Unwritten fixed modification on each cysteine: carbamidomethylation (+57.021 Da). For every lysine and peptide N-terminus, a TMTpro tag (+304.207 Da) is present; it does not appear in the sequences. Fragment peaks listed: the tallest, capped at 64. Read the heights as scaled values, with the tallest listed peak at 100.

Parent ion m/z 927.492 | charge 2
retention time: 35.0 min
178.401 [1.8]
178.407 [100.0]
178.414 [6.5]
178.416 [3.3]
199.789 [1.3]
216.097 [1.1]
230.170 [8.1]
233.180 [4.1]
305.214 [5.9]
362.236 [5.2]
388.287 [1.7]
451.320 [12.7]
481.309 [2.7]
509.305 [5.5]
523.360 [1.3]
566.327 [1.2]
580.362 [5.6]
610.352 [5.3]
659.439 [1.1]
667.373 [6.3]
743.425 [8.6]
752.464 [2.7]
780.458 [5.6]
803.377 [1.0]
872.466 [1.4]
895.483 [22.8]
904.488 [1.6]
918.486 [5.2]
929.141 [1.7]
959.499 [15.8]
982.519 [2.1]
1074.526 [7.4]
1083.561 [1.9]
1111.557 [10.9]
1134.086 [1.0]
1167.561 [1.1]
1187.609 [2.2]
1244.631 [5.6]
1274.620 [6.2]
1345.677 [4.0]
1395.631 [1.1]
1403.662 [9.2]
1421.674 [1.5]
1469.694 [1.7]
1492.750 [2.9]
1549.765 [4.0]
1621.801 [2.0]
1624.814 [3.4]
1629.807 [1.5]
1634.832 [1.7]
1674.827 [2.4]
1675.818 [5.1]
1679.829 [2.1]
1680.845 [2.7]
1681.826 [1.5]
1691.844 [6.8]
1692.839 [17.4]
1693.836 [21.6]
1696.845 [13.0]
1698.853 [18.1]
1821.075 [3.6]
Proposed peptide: GFTGIDSEYEK [firm]
Modified residues: only the fixed ones; Elemental formula: C71[13C]14H130N14[15N]4O27; Matched intensity: 40%; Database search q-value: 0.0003; Source protein: Bifunctional 3'-phosphoadenosine 5'-phosphosulfate synthase 1 (PAPSS1, O43252); Position in protein: 184-194; Measured neutral mass: 1852.969 Da; Residues the ladder does not order: none
Ion assignments: 305.214 intact tag, 362.236 b1, 451.320 y1, 481.309 a2, 509.305 b2, 580.362 y2, 610.352 b3, 667.373 b4, 743.425 y3, 752.464 a5, 780.458 b5, 872.466 y4, 895.483 b6, 918.486 prec-H2O++, 959.499 y5, 982.519 b7, 1074.526 y6, 1083.561 a8, 1111.557 b8, 1187.609 y7, 1244.631 y8, 1274.620 b9, 1345.677 y9, 1403.662 b10, 1492.750 y10

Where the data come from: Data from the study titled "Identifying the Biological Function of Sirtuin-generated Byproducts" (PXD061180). Sample origin: Homo sapiens. The peptides come from proteins digested with trypsin. Acquisition: HCD on Orbitrap Fusion Lumos.